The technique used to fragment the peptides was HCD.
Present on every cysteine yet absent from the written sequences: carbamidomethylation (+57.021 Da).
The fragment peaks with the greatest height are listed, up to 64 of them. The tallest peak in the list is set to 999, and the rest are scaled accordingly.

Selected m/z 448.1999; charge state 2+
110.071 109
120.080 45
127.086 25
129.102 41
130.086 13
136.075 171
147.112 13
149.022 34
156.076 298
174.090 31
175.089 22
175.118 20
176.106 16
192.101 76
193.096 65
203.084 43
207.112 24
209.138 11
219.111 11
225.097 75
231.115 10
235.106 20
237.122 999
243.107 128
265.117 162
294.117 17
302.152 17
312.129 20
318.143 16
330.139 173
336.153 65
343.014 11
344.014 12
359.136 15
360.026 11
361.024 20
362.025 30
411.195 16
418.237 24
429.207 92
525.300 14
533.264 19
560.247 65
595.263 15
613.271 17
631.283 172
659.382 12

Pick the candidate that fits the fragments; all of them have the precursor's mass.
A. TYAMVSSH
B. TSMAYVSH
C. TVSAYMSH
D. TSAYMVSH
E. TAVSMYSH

Selected: A, TYAMVSSH.

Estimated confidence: 0.99
Fragment assignments: 110.071 [imm H], 136.075 [imm Y], 156.076 [y1], 175.089 [AM-CO internal], 203.084 [AM internal], 207.112 [YA-CO internal], 225.097 [y2-H2O], 231.115 [MV internal], 235.106 [YA internal], 237.122 [a2], 243.107 [y2], 265.117 [b2], 302.152 [AMV internal], 312.129 [y3-H2O], 318.143 [b3-H2O], 330.139 [y3], 336.153 [b3], 411.195 [y4-H2O], 429.207 [y4], 560.247 [y5], 613.271 [y6-H2O], 631.283 [y6]